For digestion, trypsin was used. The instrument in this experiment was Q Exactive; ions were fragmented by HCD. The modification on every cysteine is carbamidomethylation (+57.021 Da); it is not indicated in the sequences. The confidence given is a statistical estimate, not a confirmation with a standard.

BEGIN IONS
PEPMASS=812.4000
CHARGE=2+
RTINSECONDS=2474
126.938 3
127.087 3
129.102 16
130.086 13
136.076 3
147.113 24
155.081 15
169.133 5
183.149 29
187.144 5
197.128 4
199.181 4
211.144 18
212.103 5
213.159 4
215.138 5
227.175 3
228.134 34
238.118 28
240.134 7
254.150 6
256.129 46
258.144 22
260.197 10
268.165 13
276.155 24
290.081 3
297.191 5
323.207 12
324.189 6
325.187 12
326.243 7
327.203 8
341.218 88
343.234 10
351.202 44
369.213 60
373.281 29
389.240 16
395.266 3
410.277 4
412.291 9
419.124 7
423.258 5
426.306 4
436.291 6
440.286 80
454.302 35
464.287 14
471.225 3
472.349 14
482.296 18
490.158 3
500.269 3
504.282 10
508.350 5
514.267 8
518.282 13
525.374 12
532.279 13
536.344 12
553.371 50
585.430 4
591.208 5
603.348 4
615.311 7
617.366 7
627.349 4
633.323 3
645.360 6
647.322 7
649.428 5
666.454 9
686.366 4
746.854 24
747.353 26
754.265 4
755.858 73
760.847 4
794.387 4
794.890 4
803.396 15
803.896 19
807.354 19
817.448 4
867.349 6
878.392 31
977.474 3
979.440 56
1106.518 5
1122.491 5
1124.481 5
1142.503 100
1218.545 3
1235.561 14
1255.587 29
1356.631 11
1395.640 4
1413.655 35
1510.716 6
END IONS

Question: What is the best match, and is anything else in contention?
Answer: LPGTIYTACEEIEK [0.99]

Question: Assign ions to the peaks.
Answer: y1 (147.113) | y2 (276.155) | y3 (389.240) | y4 (518.282) | y5 (647.322) | y6 (807.354) | y7 (878.392) | y8 (979.440) | y9 (1142.503) | y10 (1255.587) | y11 (1356.631) | y12 (1413.655) | y13 (1510.716) | y13^2 (755.858) | b2 (211.144) | b3 (268.165) | b4 (369.213) | b5 (482.296) | b6 (645.360) | b8 (817.448) | b9 (977.474) | b10 (1106.518) | b11 (1235.561) | y1-H2O (129.102) | y1-NH3 (130.086) | y2-H2O (258.144) | y4-H2O (500.269) | y12-H2O (1395.640) | y13-H2O^2 (746.854) | b4-H2O (351.202) | b5-H2O (464.287) | b6-H2O (627.349) | a2 (183.149) | a4 (341.218) | a5 (454.302) | a6 (617.366) | precursor-H2O^2 (803.396) | internal-PG-CO (127.087) | internal-PG (155.081) | internal-TI-CO (187.144) | internal-TI-H2O (197.128) | internal-TI (215.138) | internal-PGT-H2O (238.118) | internal-PGT (256.129) | internal-CE (290.081) | internal-CEE (419.124) | internal-ACEE (490.158) | internal-PGTIY (532.279) | internal-PGTIYT (633.323) | Y immonium (136.076) | y13-H2O^2 isotope (747.353) | precursor-H2O^2 isotope (803.896)

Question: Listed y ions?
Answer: y1, y2, y3, y4, y5, y6, y7, y8, y9, y10, y11, y12 and y13.

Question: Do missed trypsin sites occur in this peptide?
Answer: No.

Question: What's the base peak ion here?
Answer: At m/z 1142.503 the ion is y9, which denotes the last 9 residues (YTACEEIEK), charge 1+.

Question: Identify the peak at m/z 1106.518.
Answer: The m/z 1106.518 peak is b10, meaning the first 10 residues (LPGTIYTACE), charge 1+.